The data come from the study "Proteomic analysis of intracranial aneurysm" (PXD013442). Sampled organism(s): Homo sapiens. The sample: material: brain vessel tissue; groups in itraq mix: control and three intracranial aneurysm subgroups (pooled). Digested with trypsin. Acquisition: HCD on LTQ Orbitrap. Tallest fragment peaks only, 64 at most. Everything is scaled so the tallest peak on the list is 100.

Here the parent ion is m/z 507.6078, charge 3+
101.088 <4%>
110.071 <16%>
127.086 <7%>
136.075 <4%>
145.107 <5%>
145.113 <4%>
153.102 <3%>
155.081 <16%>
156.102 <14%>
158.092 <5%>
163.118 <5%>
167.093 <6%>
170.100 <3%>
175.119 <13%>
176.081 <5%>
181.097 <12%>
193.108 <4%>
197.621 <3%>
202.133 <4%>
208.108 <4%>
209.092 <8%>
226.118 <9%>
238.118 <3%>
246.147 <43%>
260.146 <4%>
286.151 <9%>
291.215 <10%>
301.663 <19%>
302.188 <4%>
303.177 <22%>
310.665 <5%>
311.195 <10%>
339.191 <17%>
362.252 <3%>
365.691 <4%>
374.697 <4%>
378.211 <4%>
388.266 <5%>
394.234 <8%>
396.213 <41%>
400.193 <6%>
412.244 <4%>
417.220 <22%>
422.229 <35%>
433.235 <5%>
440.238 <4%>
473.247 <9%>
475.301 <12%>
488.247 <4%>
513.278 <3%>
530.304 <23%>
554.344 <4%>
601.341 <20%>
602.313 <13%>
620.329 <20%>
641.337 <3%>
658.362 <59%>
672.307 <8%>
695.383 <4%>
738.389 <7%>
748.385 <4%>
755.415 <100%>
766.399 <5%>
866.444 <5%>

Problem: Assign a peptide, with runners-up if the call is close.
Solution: [iTRAQ4plex]-GHTPTQPGALNQR
How sure: 0.99
Next best: nothing close

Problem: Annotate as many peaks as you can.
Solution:
175.119,y1
303.177,y2
417.220,y3
530.304,y4
601.341,y5
658.362,y6
755.415,y7
378.211,y7 2+
202.133,b1
339.191,b2
170.100,b2 2+
440.238,b3
766.399,b6
158.092,y1-NH3
286.151,y2-NH3
400.193,y3-NH3
513.278,y4-NH3
641.337,y6-NH3
738.389,y7-NH3
866.444,y8-NH3
422.229,b3-H2O
260.146,b4-H2O 2+
620.329,b5-H2O
310.665,b5-H2O 2+
748.385,b6-H2O
374.697,b6-H2O 2+
311.195,a2
412.244,a3
127.086,internal-PG-CO
155.081,internal-PG
226.118,internal-QP
110.071,imm(H)
145.107,cleaved tag

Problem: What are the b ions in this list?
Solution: b1, b2, b3 and b6.

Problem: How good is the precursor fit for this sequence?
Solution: Theory gives m/z 507.6065; the error is then +2.5 ppm.

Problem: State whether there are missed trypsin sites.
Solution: Missed cleavages: none.